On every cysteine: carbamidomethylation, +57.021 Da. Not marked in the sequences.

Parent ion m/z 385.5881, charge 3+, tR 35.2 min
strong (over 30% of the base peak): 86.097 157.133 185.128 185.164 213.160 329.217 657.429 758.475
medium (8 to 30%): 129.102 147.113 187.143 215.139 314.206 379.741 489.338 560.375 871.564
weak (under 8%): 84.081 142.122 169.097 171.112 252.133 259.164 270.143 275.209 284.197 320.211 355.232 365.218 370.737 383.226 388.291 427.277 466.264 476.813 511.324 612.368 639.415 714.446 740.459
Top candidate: ALVLTPATLKK - firm, 99%
Modified residues: none | Elemental formula: C54H99N13O14 | Calculated mass: 1153.7434 Da | Error: -0.8 ppm | Backbone bonds with an ion: 9 of 10 | From protein: AP complex subunit beta (SMACR_06034, A0A8S8ZAG0) | Location: 200-210 | Observed mass: 1153.742 Da | Order not shown by the fragments: A1-L2
Interpreted peaks: Imm-K-NH3 = 84.081 | Imm-L/I = 86.097 | y(1)-H2O = 129.102 | y(1) = 147.113 | a(2) = 157.133 | PA internal = 169.097 | b(2) = 185.128 | LV-CO internal = 185.164 | LT-CO internal = 187.143 | LV internal = 213.160 | LT internal = 215.139 | TPA-H2O internal = 252.133 | TPA internal = 270.143 | y(2) = 275.209 | b(3) = 284.197 | VLT internal = 314.206 | y(6)-H2O++ = 320.211 | y(6)++ = 329.217 | y(7)-H2O++ = 370.737 | y(7)++ = 379.741 | LTPA internal = 383.226 | y(3) = 388.291 | y(8)-H2O++ = 427.277 | y(9)-H2O++ = 476.813 | y(4) = 489.338 | PATLK internal = 511.324 | y(5) = 560.375 | y(6)-H2O = 639.415 | y(6) = 657.429 | y(7)-H2O = 740.459 | y(7) = 758.475 | y(8) = 871.564

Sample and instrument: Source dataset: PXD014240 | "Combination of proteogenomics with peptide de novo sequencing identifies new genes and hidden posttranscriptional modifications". Sample origin: Sordaria macrospora. Recorded for this sample: strain: R19027 (wild type); genotype: wild type; genome: PRJNA391581; material: mycelium; time: 7 days; medium: BMM liquid medium; method: trypsin digestion, pH 8. Cleaved with trypsin.